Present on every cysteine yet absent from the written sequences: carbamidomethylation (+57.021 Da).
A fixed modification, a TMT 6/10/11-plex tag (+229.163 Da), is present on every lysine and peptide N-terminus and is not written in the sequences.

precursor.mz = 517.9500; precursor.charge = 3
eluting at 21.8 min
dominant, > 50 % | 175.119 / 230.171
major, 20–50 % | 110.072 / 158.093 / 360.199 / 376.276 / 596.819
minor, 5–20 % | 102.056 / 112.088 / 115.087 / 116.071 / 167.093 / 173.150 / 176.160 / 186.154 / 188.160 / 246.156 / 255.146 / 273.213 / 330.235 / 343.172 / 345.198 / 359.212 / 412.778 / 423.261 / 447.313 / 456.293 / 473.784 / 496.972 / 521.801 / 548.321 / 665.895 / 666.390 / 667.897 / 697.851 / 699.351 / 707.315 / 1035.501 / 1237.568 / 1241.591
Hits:
#1 EKETMDNAR, probability 90%
Molecular formula: C58[13C]8H112N16[15N]2O22S
Matched intensity: 50%
Bonds covered: 6 of 8
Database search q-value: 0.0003
Order taken from the database: K2-E3, M5-D6
Matched peaks: whole tag = 230.171, y1 = 175.119, y3 = 360.199, b6++ = 596.819, y1-NH3 = 158.093, y2 = 246.156, R-NH3 immonium = 112.088, b3++ = 423.261, b1 = 359.212, b4++ = 473.784, y6 = 707.315, E immonium = 102.056, y3-NH3 = 343.172

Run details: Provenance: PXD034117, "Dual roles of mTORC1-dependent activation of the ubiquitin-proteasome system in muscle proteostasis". Derived from Mus musculus. Recorded for this sample: material: skeletal muscle. The peptides come from proteins digested with trypsin. Acquired on Q Exactive HF.